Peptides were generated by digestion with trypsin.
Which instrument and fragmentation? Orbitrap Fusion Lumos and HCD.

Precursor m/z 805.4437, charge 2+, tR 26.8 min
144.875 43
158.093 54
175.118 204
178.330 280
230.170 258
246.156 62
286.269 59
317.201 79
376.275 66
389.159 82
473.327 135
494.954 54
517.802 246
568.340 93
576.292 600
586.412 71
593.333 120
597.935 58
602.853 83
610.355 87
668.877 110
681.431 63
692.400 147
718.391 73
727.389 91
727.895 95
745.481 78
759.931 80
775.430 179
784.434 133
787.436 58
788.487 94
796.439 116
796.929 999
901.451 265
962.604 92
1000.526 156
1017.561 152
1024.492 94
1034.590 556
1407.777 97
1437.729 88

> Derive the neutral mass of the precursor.
By the relation M = (m/z − 1.00728) × 2, M is 1608.873 Da.

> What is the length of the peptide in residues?
Residue count: 12.

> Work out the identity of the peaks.
y_1 +R 175.118 | y_2 +A 246.156 | y_5 +VAC(+57.02) 576.292 | y_8 +PLD 901.451 | y_9 +V 1000.526 | b_1 +(+229.16)-S 317.201 | b_3 +HR 610.355 | b_7 1034.590 | b_7++ 517.802 | b_9++ +VA 602.853 | b_11++ +C(+57.02)A 718.391 | y_1-NH3 158.093 | y_3-NH3 389.159 | b_3-NH3 593.333 | b_4-NH3 692.400 | b_5-H2O 788.487 | b_7-NH3 1017.561 | precursor-H2O++ 796.439 | precursor-NH3++ 796.929 | intact tag 230.170

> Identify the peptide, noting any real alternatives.
(+229.16)-SHRVPLDVAC(+57.02)AR
Probability: 0.99
Next best: none found

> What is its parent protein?
Plectin (PLEC, Q15149), residues 3286 to 3297.

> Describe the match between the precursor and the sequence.
The theoretical m/z is 805.4433, which gives an error of +0.4 ppm.